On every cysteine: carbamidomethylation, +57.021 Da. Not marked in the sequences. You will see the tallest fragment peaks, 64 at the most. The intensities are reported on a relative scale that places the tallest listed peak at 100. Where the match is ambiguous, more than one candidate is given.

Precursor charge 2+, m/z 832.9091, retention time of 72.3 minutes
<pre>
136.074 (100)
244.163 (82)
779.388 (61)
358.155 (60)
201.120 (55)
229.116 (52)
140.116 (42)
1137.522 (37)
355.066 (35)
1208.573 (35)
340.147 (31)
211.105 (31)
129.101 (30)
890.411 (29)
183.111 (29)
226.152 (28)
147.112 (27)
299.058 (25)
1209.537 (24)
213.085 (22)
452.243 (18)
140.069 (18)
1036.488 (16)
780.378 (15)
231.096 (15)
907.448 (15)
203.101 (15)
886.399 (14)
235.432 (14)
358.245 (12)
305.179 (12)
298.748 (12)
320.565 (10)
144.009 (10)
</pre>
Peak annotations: y1 +K at 147.112, y3 +SA at 305.179, y4 +F at 452.243, y7 +PTE at 779.388, y8 +Q at 907.448, y9 +E at 1036.488, y10 +T at 1137.522, y11 +A at 1208.573, b2 +EV at 229.116, b3 +E at 358.155, b8 at 886.399, y1-H2O at 129.101, y8-NH3 at 890.411, b2-H2O at 211.105, b3-H2O at 340.147, a2 at 201.120, internal TE-CO at 203.101, internal TE-H2O at 213.085, internal TE at 231.096
Potential peptides: {"EVEVATEQPTEFSAK": 0.90}
PTMs: none | Backbone bonds with an ion: 10 of 14 | Precursor neutral mass: 1663.804 Da

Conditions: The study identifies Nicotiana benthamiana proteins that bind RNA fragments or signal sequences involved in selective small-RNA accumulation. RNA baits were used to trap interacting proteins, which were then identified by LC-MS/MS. Recorded for this sample: organism: Nicotiana benthamiana. Digest: trypsin. Setup: Orbitrap Exploris 480, HCD.